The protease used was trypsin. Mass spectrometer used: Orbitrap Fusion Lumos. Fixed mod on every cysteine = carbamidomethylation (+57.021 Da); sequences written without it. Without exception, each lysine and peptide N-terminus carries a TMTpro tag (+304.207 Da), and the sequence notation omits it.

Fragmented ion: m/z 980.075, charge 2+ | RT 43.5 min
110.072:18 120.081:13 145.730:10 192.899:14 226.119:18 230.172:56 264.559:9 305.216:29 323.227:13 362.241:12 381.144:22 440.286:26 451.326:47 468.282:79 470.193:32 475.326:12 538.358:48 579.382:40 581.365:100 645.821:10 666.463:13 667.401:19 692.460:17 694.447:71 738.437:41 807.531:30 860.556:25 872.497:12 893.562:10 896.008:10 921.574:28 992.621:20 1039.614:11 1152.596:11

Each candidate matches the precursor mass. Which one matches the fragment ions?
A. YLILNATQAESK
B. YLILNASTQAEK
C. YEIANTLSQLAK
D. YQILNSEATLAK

Final answer: A, YLILNATQAESK.

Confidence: very strong
Ions assigned:
intact tag: 305.216
a1: 440.286
y1: 451.326
b1: 468.282
y2: 538.358
b2: 581.365
a3: 666.463
y3: 667.401
b3: 694.447
y4: 738.437
b4: 807.531
b5: 921.574
b6: 992.621
y8: 1152.596